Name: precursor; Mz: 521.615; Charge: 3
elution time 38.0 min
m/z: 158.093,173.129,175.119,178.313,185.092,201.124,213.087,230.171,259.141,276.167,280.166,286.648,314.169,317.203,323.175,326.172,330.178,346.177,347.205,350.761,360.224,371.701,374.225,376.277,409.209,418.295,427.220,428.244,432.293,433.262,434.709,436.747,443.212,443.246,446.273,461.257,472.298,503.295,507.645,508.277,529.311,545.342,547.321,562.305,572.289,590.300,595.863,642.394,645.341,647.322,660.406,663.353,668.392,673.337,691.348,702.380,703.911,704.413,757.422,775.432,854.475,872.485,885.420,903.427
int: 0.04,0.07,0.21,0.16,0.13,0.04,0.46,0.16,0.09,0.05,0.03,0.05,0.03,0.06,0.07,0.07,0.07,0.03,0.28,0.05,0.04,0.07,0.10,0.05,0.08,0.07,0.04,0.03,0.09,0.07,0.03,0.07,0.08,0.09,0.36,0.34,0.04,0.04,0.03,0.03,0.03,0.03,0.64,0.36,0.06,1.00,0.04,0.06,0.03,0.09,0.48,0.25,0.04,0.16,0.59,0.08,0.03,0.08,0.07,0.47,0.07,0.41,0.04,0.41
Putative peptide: [+229.1629]-SGSETPDLTVATR
Estimated confidence: very high
Molecular formula: C62[13C]4H112N17[15N]O25 | Intensity explained: 84% | Bonds covered: 12 of 12 | Neutral mass: 1561.823 Da | Termini: one end was not made by the enzyme
Fragment assignments: y1+ at 175.119, y2+ at 276.167, y3+ at 347.205, y4+ at 446.273, y5+ at 547.321, y6+ at 660.406, y7+ at 775.432, y8+ at 872.485, y8++ at 436.747, b1+ at 317.203, b2+ at 374.225, b3+ at 461.257, b4+ at 590.300, b5+ at 691.348, b7+ at 903.427, y1-NH3+ at 158.093, y2-NH3+ at 259.141, y3-NH3+ at 330.178, y5-H2O+ at 529.311, y6-H2O+ at 642.394, y7-H2O+ at 757.422, y8-H2O+ at 854.475, b3-H2O+ at 443.246, b4-H2O+ at 572.289, b5-H2O+ at 673.337, b7-H2O+ at 885.420, a3+ at 433.262, a4+ at 562.305, a5+ at 663.353, int TV-CO at 173.129, int PD-CO at 185.092, int TV at 201.124, int PD at 213.087, int PDL at 326.172, int TPDL at 427.220, tag ion at 230.171

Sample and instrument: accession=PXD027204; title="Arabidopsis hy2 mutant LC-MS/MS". The sample comes from Arabidopsis thaliana. The protease here was trypsin. Acquisition: HCD on Orbitrap Fusion Lumos.